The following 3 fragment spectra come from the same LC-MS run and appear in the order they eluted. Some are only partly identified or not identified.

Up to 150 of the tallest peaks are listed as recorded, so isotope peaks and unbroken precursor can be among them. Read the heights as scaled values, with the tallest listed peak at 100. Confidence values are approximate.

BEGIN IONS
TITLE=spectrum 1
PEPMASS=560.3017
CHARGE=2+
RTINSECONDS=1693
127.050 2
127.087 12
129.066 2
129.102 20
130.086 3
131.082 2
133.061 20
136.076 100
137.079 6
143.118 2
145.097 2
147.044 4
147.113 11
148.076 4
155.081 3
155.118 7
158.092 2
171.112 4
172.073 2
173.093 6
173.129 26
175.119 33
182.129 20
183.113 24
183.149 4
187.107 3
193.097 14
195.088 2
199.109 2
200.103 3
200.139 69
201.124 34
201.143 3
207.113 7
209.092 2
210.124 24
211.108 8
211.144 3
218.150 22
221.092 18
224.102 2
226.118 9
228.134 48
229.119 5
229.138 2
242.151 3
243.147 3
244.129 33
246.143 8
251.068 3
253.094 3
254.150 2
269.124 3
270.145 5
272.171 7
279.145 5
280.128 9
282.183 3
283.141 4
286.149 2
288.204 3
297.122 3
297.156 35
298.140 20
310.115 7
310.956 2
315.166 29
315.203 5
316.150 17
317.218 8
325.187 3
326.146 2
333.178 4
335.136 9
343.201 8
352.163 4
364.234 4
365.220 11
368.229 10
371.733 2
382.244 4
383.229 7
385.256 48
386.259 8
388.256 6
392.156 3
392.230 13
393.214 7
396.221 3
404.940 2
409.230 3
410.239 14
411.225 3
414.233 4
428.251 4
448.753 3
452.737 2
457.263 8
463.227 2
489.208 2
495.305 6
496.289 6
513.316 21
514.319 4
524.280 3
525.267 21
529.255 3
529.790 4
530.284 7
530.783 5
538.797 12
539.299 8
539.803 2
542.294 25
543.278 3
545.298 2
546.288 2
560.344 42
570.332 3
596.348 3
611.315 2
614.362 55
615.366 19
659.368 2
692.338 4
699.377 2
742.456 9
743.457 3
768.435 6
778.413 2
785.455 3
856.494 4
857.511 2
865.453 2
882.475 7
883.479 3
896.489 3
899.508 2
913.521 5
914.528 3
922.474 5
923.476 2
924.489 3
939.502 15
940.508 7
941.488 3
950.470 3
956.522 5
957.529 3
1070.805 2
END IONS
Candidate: YGNK(+43.01)TQPLR (0.90)
Modifications: carbamylation on K4 | Theoretical neutral mass: 1118.5833 Da | Precursor error: +5.0 ppm
Peaks accounted for:
imm Y 136.076
imm Y isotope 137.079
y1-NH3 158.092
y1 175.119
a2 193.097
b2 221.092
y2 288.204
b3 335.136
y3-NH3 368.229
y3 385.256
y3 isotope 386.259
b4-NH3 489.208
y4-H2O 495.305
y4-NH3 496.289
y4 513.316
y4 isotope 514.319
y5-H2O 596.348
y5 614.362
y5 isotope 615.366
y6-NH3 768.435
y6 785.455
y7-NH3 882.475
y7-NH3 isotope 883.479
y7 899.508
y8-NH3 939.502
y8-NH3 isotope 940.508
y8 956.522
y8 isotope 957.529

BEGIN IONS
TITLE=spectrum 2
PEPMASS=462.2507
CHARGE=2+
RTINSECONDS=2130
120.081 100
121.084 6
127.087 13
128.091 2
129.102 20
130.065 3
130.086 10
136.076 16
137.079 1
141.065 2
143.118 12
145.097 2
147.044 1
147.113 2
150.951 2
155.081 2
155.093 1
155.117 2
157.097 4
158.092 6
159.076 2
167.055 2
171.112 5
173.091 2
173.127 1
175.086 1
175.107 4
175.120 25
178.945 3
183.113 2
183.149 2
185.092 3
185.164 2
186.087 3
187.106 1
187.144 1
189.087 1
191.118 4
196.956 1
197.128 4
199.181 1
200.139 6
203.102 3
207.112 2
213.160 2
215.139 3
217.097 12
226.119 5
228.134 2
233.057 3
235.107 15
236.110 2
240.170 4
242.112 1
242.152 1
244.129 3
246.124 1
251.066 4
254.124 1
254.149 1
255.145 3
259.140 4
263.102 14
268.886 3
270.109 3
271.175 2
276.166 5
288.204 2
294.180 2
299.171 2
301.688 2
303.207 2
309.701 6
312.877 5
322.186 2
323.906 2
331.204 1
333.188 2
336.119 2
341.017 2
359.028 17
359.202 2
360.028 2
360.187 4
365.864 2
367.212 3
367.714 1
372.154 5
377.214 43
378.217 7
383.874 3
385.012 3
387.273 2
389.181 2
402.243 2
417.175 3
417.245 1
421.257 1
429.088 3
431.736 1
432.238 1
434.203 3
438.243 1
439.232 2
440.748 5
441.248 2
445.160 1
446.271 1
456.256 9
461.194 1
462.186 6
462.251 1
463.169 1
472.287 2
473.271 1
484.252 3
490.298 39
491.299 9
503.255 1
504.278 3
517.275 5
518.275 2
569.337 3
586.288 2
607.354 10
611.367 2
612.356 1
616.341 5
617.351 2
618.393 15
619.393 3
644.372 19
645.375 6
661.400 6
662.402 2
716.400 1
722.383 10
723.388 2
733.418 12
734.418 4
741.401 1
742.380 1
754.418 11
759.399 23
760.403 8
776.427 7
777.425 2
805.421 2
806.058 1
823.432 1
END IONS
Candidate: FDK(+43.01)ITTR (0.80); else (+43.01)-FDKITTR (0.10)
Peaks accounted for (first sequence):
imm F 120.081
imm F isotope 121.084
y1-NH3 158.092
TT-CO internal 175.107
y1 175.120
TT-H2O internal 185.092
IT-CO internal 187.144
IT-H2O internal 197.128
TT internal 203.102
IT internal 215.139
a2 235.107
a2 isotope 236.110
y2-NH3 259.140
b2 263.102
y2 276.166
y5 2+ 331.204
y3-H2O 359.202
y3-NH3 360.187
y3 377.214
y3 isotope 378.217
b3-NH3 417.175
b3 434.203
prec 2+ 462.251
y4-H2O 472.287
y4-NH3 473.271
y4 490.298
y4 isotope 491.299
y5-NH3 644.372
y5-NH3 isotope 645.375
y5 661.400
y5 isotope 662.402
y6-NH3 759.399
y6-NH3 isotope 760.403
y6 776.427
y6 isotope 777.425

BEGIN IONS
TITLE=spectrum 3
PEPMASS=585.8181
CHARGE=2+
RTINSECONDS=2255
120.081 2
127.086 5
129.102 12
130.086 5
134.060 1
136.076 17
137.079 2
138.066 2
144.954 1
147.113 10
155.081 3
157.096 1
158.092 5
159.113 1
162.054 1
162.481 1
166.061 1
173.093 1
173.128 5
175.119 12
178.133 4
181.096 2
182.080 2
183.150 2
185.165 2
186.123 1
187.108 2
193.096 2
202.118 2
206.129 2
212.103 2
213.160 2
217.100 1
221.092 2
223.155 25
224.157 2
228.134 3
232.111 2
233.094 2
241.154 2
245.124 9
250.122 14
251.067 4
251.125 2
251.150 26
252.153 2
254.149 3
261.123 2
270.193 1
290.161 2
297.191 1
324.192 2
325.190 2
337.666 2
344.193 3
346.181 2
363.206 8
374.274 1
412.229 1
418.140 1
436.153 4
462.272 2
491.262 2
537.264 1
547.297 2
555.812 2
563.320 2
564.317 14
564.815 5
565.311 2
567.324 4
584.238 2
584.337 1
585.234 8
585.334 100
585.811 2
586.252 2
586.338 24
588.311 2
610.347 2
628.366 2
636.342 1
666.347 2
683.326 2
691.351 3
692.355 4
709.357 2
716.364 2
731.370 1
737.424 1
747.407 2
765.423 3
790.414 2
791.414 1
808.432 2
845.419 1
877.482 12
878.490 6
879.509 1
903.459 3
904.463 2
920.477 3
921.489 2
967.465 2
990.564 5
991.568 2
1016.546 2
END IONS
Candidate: HLGK[+43.0058]ETVLCK (0.40)
Peaks accounted for:
y1-H2O 129.102
y1-NH3 130.086
y1 147.113
a2 223.155
a2 isotope 224.157
y2-H2O 232.111
y2-NH3 233.094
y2 250.122
y2 isotope 251.125
b2 251.150
b2 isotope 252.153
b3-H2O 290.161
y3-NH3 346.181
y3 363.206
y4 462.272
y5 563.320
b6-H2O 691.351
y6 692.355
b6 709.357
b7-H2O 790.414
b7-H2O isotope 791.414
b7 808.432
y8-NH3 903.459
y8-NH3 isotope 904.463
y8 920.477
y9-NH3 1016.546

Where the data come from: Photoaffinity probe (7.5 µM) labelling with UV crosslinking, then click chemistry to biotin-TAMRA. Streptavidin enrichment with on-bead trypsin/Lys-C digestion, or in-gel digestion. Nano-LC on a 50 cm C18 column, DDA on Q Exactive Plus/HF. Proteolytic enzyme: trypsin.